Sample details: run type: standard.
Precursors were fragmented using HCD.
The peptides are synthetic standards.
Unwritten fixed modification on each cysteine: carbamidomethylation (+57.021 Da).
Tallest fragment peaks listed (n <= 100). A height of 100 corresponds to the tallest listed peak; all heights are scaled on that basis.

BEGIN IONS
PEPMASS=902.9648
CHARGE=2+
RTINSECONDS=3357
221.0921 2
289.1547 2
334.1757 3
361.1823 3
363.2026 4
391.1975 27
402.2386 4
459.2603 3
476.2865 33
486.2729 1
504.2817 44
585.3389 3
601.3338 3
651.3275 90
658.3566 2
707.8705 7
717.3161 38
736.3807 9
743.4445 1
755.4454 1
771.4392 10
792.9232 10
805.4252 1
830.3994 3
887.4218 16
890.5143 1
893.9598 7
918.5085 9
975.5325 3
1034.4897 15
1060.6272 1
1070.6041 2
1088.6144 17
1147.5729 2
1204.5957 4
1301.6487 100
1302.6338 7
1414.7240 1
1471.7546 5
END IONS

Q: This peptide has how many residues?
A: It contains 18 residues.

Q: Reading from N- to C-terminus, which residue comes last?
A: R, arginine.

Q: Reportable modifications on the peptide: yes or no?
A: The answer is no.

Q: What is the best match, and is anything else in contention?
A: GYIGLPGLFGLPGSDGER (prob. 0.99)

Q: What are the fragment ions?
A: 361.1823 y3+, 717.3161 y7+, 830.3994 y8+, 887.4218 y9+, 1034.4897 y10+, 1147.5729 y11+, 1204.5957 y12+, 1301.6487 y13+, 651.3275 y13++, 1414.7240 y14+, 707.8705 y14++, 1471.7546 y15+, 736.3807 y15++, 792.9232 y16++, 221.0921 b2+, 334.1757 b3+, 391.1975 b4+, 504.2817 b5+, 601.3338 b6+, 658.3566 b7+, 771.4392 b8+, 918.5085 b9+, 975.5325 b10+, 1088.6144 b11+, 486.2729 b5-H2O+, 1070.6041 b11-H2O+, 363.2026 a4+, 476.2865 a5+, 743.4445 a8+, 890.5143 a9+, 893.9598 parent-H2O++, 585.3389 int(PGLFGL)

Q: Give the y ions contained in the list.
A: y3, y7, y8, y9, y10, y11, y12, y13, y14, y15 and y16.

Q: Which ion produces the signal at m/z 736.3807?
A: The peak at m/z 736.3807 is the ion y15++, which here means the last 15 residues (GLPGLFGLPGSDGER), charge 2+.

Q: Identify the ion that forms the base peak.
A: The signal at m/z 1301.6487 is annotated y13+: the last 13 residues (PGLFGLPGSDGER), charge 1+.

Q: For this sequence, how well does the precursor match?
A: Calculated m/z 902.9651 implies an error of -0.3 ppm.